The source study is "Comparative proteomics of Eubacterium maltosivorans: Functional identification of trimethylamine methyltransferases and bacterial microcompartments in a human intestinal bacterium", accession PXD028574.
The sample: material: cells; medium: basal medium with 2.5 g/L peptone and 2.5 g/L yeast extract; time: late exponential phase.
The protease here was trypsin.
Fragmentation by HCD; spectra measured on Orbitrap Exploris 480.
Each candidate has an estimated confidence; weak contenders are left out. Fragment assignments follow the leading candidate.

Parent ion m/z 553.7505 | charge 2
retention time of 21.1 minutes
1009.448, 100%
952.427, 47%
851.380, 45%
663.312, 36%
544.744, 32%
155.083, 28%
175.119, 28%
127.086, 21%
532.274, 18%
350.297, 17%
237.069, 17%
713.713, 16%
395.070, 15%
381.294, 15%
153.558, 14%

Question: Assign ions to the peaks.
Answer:
m/z 175.119: y(1)
m/z 532.274: y(4)
m/z 663.312: y(5)
m/z 851.380: y(7)
m/z 952.427: y(8)
m/z 1009.448: y(9)
m/z 155.083: b(2)
m/z 127.086: a(2)
m/z 544.744: parent-H2O^2

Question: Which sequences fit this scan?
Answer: PGTGMMEIDR
P(correct): 99%

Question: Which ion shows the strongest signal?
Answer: m/z 1009.448 is identified as y(9), representing the last 9 residues (GTGMMEIDR), charge 1+.